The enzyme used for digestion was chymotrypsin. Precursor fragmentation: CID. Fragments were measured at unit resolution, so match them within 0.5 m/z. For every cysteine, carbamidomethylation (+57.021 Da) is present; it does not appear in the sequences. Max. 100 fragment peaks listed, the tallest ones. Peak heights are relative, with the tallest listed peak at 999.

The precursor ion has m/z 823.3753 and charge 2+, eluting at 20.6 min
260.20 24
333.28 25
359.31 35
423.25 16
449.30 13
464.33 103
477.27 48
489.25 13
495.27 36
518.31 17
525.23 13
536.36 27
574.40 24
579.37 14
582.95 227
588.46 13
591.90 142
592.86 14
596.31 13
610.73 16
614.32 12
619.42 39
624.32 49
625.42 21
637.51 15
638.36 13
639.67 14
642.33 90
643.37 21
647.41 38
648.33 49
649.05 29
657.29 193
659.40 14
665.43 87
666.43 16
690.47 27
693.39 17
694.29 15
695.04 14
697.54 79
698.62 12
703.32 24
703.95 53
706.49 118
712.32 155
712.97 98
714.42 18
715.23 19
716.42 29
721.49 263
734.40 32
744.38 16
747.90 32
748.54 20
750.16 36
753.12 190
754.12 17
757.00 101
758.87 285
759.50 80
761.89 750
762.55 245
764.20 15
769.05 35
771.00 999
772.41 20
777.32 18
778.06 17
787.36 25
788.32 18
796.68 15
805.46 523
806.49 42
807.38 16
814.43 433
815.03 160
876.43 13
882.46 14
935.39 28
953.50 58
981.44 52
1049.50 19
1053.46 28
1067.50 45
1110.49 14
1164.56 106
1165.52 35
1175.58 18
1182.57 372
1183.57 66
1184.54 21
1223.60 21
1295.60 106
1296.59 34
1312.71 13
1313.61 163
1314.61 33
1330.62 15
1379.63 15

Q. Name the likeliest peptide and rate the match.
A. EHRLECGANDMKVS (firm, 99%)

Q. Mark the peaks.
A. y3 at 333.28, y4 at 464.33, b4 at 536.36, b10-H2O++ at 582.95, b10++ at 591.90, b5-H2O at 647.41, b5-NH3 at 648.33, b11++ at 657.29, b5 at 665.43, b5 iso1 at 666.43, y12++ at 690.47, b12++ at 721.49, y13++ at 758.87, b13-H2O++ at 761.89, b13++ at 771.00, precursor-H2O++ at 814.43, b8-H2O at 935.39, b8 at 953.50, y9 at 981.44, b9 at 1067.50, b10-H2O at 1164.56, b10 at 1182.57, b10 iso1 at 1183.57, y11 at 1223.60, b11-H2O at 1295.60, b11 at 1313.61, b11 iso1 at 1314.61

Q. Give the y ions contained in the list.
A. y3, y4, y9, y11, y12 and y13.